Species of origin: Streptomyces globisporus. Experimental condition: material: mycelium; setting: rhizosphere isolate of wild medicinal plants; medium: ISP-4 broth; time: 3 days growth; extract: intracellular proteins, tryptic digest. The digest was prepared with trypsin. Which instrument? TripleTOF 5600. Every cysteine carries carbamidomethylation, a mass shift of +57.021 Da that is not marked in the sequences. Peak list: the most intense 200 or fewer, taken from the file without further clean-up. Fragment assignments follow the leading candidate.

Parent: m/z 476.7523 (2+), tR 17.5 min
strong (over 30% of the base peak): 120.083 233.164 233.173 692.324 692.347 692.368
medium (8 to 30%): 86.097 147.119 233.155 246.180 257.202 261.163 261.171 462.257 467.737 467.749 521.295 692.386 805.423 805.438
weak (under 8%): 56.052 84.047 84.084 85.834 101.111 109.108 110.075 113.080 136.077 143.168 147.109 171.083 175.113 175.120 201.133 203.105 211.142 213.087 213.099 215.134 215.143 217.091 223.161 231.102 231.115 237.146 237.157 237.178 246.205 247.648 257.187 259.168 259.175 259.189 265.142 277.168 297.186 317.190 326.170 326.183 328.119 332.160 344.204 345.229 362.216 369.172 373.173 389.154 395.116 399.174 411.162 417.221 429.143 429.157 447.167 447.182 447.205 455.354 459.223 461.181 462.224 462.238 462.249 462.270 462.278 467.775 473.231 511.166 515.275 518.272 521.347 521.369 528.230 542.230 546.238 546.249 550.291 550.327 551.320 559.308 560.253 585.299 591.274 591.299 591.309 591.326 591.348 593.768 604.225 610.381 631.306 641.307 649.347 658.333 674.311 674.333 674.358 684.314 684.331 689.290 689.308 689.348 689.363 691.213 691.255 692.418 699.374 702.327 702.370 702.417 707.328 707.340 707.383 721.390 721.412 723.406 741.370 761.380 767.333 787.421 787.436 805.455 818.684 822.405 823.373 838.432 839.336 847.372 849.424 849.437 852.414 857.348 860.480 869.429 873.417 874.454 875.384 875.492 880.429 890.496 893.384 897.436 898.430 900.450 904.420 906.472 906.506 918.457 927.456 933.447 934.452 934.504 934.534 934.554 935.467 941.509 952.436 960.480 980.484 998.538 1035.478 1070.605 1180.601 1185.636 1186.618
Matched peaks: 246.180 = y2; 462.257 = y4; 591.299 = y5; 692.347 = y6; 805.423 = y7; 261.163 = b2; 707.328 = b6; 674.333 = y6-H2O; 787.421 = y7-H2O; 344.204 = b3-H2O; 473.231 = b4-H2O; 689.308 = b6-H2O; 233.164 = a2; 467.749 = parent-H2O++; 86.097 = Imm-L/I; 120.083 = Imm-F
Interpretation: FLTETDVK
Confidence: 99%
Mods: none; Chemical formula: C43H69N9O15; Calculated monoisotopic mass: 951.4913 Da; Precursor error: -1.3 ppm; Explained intensity: 39%; Organism: Streptomyces globisporus; Order not fixed by the main ion series: T5-D6, V7-K8